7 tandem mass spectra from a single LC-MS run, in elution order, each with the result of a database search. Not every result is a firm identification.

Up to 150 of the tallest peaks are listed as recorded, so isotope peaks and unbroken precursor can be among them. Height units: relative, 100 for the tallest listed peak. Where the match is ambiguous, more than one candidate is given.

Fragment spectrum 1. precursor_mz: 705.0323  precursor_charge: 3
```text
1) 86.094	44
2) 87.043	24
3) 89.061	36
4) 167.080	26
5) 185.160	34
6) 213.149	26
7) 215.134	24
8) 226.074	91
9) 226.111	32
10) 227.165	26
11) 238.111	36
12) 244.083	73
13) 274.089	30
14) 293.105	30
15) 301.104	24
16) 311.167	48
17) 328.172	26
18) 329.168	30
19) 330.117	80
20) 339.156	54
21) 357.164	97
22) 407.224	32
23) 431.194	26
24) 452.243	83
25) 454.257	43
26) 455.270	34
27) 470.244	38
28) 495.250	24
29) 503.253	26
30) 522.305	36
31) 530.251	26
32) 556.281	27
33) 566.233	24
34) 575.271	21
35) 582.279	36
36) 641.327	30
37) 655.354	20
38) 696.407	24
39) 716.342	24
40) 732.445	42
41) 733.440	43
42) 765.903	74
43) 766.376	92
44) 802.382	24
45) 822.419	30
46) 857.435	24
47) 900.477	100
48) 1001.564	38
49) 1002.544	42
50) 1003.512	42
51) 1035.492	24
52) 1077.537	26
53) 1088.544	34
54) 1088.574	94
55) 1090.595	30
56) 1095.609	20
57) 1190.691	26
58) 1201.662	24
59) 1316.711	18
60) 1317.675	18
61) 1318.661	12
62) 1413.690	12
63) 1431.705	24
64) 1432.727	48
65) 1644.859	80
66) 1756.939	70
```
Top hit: ENIIIVDDLSTGFLEH[Carbamidomethyl]IK (long shot); else ENIIIVDDLSTGFLEH[Carbamidomethyl]LK (long shot)
These differ only by I and L, which have the same mass.
What each peak is for the leading candidate:
86.09	L/I immonium
226.07	b2-18
244.08	b2
329.17	a3
339.16	b3-18
357.16	b3
452.24	b4-18
454.26	y3
470.24	b4
696.41	y5
716.34	y12^2+
765.90	y13^2+
822.42	y14^2+
900.48	y7
1001.56	y8
1088.57	y9
1201.66	y10
1316.71	y11
1413.69	y12-18
1431.71	y12
1756.94	y15

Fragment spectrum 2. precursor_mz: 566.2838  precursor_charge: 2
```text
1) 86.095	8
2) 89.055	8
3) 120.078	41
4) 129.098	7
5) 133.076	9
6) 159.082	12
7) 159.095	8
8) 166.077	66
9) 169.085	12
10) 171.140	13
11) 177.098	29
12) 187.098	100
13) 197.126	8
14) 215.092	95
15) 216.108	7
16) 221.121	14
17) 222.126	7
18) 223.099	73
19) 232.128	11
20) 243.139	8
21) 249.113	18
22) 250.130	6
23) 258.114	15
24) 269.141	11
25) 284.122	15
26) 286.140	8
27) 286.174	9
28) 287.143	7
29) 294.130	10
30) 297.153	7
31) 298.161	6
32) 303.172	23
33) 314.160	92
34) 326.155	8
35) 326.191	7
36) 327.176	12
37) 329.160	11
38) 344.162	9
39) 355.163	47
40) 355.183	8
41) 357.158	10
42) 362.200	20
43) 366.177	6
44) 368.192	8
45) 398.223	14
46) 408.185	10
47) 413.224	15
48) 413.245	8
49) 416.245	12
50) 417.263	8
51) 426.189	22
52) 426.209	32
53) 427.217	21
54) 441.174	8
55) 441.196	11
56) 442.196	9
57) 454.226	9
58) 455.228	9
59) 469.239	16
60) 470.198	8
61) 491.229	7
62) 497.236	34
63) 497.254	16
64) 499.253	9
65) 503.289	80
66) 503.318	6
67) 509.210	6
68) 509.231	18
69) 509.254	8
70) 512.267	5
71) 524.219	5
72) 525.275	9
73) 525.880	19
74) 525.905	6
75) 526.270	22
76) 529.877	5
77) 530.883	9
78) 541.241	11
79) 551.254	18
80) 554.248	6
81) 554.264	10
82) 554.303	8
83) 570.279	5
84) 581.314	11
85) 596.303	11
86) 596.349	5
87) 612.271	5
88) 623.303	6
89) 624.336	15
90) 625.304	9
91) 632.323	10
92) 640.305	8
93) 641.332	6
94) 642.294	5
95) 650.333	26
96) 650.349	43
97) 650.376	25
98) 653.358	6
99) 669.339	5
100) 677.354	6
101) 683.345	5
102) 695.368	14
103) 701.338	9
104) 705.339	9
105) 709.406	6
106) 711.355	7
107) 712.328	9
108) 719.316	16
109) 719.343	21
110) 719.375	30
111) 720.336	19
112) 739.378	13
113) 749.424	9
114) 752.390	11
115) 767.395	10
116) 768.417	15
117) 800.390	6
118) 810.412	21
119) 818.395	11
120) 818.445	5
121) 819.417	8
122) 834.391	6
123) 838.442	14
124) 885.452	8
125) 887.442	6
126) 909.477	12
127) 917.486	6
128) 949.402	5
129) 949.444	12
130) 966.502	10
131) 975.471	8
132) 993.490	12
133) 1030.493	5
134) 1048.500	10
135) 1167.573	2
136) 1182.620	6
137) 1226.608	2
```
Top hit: DVVVPAWAAGF (near certain)
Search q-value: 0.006
Order taken from the database: D1-V2, P5-A6
What each peak is:
120.08	F immonium
159.10	W immonium
166.08	y1
187.10	a2
215.09	b2
223.10	y2
286.17	a3
294.13	y3
314.16	b3
413.25	b4
551.25	y5
581.31	b6
719.34	y7
720.34	y7 iso1
749.42	b7-18
767.40	b7
818.40	y8
838.44	b8
909.48	b9
917.49	y9
966.50	b10

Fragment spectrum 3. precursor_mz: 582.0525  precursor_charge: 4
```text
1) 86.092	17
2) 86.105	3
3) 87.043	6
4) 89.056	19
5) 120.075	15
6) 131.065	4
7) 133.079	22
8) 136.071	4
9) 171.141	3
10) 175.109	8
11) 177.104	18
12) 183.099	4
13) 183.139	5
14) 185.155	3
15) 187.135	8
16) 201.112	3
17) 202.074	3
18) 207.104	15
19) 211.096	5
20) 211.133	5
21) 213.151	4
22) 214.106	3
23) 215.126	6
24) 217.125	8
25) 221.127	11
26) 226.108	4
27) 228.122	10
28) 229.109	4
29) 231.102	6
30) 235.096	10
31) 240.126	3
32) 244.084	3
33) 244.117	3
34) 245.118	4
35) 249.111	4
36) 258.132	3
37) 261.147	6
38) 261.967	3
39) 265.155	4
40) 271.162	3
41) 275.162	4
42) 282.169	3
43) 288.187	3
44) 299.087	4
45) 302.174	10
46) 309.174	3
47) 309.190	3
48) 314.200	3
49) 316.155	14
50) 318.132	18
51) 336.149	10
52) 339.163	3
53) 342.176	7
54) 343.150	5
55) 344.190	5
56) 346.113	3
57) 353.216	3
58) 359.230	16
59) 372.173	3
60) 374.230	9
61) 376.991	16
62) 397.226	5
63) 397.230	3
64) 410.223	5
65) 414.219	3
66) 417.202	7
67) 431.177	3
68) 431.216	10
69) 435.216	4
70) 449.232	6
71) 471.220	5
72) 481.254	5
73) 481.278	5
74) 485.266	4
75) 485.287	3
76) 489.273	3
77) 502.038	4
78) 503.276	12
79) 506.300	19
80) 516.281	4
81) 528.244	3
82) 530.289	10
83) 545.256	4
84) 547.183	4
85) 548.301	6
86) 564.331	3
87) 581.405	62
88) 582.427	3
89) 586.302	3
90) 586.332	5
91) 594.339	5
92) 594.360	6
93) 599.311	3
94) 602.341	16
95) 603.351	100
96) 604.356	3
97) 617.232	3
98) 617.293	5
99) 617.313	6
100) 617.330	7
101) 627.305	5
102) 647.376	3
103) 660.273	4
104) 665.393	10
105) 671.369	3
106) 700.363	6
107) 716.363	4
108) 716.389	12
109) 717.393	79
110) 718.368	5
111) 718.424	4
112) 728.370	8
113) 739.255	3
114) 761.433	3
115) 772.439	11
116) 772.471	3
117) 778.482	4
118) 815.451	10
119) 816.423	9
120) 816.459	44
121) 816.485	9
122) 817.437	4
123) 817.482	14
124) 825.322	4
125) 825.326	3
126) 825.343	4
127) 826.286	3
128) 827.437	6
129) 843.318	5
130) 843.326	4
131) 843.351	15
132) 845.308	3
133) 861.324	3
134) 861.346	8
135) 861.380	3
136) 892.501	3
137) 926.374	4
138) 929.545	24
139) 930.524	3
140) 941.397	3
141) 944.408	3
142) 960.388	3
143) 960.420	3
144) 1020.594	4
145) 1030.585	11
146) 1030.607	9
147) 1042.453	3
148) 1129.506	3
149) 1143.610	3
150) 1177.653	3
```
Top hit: LNSTEDNSVVSFTLVNPFALR picked at isotope +2 (near certain)
Taxon: Helicobacter pylori
Order taken from the database: L1-E5, N7-S8, V10-S11, A19-R21
What each peak is:
86.09	L/I immonium
302.17	y5^2+
314.20	TLV internal
316.16	PFA internal
336.15	SFT internal
346.11	TED internal
359.23	y3
435.22	VSFT internal
449.23	SFTL internal
489.27	y4-17
506.30	y4
545.26	b5
586.33	y5-17
603.35	y5
604.36	y5 iso1
660.27	b6
700.36	y6-17
717.39	y6
816.46	y7
843.33	b8-18
861.35	b8
929.55	y8
960.42	b9
1030.59	y9
1042.45	b10-17
1177.65	y10

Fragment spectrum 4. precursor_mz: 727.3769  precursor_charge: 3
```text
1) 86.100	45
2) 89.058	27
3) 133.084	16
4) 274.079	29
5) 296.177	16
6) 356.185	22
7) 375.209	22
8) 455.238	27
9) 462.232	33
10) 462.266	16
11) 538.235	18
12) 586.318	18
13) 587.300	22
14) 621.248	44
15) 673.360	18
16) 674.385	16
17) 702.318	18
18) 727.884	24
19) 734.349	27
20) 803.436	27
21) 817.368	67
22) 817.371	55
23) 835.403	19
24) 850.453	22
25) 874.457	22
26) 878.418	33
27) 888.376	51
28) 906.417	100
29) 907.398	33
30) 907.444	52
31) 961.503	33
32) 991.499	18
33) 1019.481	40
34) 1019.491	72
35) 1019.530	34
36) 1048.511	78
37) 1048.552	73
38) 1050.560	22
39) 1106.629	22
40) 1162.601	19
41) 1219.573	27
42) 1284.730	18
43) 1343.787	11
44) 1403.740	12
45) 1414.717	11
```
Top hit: [Carbamidomethyl]-RYDELTALLSSAEVISDIK (toss-up); else RYDE[Carbamidomethyl]LTALLSSAEVISDIK (long shot); else RYD[Carbamidomethyl]ELTALLSSAEVISDIK (long shot)
The fragments leave the site open.
What each peak is for the leading candidate:
375.21	y3
462.27	y4
621.25	b4
673.36	y13^2+
674.39	y6
734.35	b5
803.44	y7
817.37	b6-18
835.40	b6
874.46	y8
878.42	a7
888.38	b7-18
906.42	b7
961.50	y9
991.50	a8
1019.53	b8
1048.55	y10
1219.57	b10

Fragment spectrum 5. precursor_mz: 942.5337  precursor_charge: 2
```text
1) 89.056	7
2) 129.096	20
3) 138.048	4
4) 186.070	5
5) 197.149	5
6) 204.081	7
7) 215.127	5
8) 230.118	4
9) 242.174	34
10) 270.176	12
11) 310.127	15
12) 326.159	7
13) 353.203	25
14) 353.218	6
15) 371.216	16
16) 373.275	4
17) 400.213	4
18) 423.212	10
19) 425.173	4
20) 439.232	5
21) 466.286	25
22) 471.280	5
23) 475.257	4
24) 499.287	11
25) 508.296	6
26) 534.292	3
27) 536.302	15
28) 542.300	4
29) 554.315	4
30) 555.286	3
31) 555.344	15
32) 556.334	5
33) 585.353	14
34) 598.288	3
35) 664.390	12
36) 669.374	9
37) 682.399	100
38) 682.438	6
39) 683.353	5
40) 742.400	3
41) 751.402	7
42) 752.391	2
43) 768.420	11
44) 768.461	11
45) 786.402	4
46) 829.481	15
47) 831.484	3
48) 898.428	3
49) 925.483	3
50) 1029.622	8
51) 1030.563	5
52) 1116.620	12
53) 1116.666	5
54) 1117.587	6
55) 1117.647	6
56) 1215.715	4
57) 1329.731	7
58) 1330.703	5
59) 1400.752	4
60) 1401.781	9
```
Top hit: [Carbamidomethyl]-VITLANVSSLFPPDLIK (likely)
What each peak is:
242.17	a2
270.18	b2
353.22	b3-18
371.22	b3
373.28	y3
400.21	TLAN internal
423.21	PPDL internal
466.29	b4-18
471.28	y4-17
536.30	PPDLI internal
555.34	b5
585.35	y5
664.39	y6-18
669.37	b6
682.40	y6
751.40	b7-17
768.46	b7
829.48	y7
925.48	b9-17
1029.62	y9
1116.62	y10
1215.72	y11
1329.73	y12
1400.75	y13

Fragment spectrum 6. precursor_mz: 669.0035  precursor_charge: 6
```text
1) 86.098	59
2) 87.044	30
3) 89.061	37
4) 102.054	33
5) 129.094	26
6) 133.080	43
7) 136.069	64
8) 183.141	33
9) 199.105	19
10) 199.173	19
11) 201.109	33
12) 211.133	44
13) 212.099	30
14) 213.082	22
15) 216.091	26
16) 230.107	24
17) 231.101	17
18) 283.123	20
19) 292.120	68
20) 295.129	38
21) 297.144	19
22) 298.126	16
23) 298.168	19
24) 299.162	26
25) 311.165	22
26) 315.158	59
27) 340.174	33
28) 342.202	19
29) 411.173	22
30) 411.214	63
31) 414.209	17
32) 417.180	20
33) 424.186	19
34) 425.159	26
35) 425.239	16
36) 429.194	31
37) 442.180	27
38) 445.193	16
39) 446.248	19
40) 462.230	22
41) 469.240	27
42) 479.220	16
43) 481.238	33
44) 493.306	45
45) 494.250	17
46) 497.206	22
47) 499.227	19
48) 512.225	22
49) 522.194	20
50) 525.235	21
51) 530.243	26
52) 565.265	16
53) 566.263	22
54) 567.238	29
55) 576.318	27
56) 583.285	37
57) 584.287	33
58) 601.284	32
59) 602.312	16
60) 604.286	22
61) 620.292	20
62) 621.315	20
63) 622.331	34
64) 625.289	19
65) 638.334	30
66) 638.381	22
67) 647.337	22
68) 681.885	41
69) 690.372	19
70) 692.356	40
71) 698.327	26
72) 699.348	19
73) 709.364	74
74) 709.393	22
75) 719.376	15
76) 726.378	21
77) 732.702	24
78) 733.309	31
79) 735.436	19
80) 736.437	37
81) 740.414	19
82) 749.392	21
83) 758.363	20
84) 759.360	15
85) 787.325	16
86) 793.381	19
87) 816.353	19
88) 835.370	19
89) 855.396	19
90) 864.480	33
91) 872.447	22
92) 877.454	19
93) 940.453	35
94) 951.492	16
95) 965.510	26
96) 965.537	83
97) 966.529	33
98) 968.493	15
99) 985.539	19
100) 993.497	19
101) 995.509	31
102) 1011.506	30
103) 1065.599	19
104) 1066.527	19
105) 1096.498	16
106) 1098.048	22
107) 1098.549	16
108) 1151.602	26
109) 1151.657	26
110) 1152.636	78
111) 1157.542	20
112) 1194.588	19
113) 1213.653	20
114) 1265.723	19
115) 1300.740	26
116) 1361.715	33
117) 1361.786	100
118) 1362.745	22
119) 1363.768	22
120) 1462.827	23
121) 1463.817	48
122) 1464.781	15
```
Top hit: NSINTAPLEALNAYLLDPN[Deamidated]TEYQTPLKSAEIEAFKK picked at isotope +1 (toss-up); else NSINTAPLEALNAYLLDPNTEYQ[Deamidated]TPLKSAEIEAFKK picked at isotope +1 (long shot); else NSINTAPLEALN[Deamidated]AYLLDPNTEYQTPLKSAEIEAFKK picked at isotope +1 (long shot); else NSINTAPLEALNAYLLDPNTEYQTPLKSAEIEAFKK picked at isotope +2 (long shot)
The extra dalton could be deamidation or an isotope peak.
Taxon: Helicobacter pylori
What each peak is for the leading candidate:
86.10	L/I immonium
102.05	E immonium
297.14	b3-18
298.13	b3-17
315.16	b3
429.19	b4
493.31	y4
512.23	b5-18
530.24	b5
583.29	b6-18
584.29	b6-18 iso1
601.28	b6
622.33	y5
698.33	b7
735.44	y6
736.44	y6 iso1
793.38	b8-18
864.48	y7
940.45	b9
993.50	b10-18
1011.51	b10
1066.53	y28^3+
1098.05	y19^2+
1098.55	y19^2+ iso1

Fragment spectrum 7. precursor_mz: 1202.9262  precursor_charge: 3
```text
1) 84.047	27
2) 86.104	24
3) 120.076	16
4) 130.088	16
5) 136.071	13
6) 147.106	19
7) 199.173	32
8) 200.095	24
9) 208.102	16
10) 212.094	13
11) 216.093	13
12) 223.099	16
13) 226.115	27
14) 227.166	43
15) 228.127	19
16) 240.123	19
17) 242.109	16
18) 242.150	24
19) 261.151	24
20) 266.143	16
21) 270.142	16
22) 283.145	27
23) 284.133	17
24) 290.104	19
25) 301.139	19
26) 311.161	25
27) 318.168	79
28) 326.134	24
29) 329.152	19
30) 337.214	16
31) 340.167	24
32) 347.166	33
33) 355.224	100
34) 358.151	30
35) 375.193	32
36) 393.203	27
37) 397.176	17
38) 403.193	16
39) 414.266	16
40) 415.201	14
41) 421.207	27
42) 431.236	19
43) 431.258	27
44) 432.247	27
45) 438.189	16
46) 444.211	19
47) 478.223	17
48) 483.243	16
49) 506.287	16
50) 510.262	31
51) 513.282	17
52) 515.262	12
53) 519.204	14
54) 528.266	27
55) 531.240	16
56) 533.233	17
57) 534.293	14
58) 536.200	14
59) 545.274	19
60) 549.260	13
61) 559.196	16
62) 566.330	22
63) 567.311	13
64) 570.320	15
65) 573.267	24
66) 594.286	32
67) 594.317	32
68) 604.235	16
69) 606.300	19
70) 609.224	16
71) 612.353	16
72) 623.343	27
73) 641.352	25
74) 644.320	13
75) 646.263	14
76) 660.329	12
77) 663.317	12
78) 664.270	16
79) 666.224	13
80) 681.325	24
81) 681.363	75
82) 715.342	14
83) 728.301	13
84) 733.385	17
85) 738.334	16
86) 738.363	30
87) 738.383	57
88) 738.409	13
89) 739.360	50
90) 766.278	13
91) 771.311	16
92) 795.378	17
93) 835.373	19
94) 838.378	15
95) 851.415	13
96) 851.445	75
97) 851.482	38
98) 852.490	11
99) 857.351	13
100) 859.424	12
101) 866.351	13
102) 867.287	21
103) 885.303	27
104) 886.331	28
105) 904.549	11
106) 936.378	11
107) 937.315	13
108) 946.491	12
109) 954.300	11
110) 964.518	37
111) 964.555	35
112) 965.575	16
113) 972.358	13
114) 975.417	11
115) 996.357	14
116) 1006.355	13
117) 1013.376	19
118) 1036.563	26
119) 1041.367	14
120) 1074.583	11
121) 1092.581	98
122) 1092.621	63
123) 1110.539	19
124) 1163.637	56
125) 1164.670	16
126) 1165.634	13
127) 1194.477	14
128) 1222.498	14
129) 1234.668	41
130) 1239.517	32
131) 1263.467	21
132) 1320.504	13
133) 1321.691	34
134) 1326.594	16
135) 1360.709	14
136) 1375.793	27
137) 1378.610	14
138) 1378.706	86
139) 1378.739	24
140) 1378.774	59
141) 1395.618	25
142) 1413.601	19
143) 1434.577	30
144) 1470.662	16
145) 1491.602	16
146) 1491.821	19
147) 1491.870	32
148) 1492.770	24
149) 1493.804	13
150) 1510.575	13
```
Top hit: LIQPNN[Deamidated]GGGGSNESSGFGLGSAILGSAAGAILGSYIGNK (likely); else LIQPN[Deamidated]NGGGGSNESSGFGLGSAILGSAAGAILGSYIGNK (long shot); else LIQPNNGGGGSN[Deamidated]ESSGFGLGSAILGSAAGAILGSYIGNK (long shot)
The fragments leave the site open.
What each peak is for the leading candidate:
130.09	y1-17
147.11	y1
199.17	a2
216.09	GSA internal
227.17	b2
242.15	GAI internal
261.15	y2
301.14	y3-17
318.17	y3
337.21	b3-18
355.22	b3
421.21	LGSY internal
431.26	y4
566.33	b5
594.32	y5
663.32	b6-18
681.36	b6
738.38	b7
795.38	b8
835.37	b9-17
851.45	y8
946.49	y9-18
964.56	y9
1074.58	y11-18
1092.62	y11
1110.54	b12
1163.64	y12
1222.50	b13-17
1234.67	y13
1239.52	b13
1321.69	y14
1326.59	b14
1360.71	y15-18
1378.74	y15
1395.62	b15-18
1413.60	b15
1470.66	b16
1491.82	y16

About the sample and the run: The sample: organism: Helicobacter pylori. Enzymatic digestion was performed using trypsin.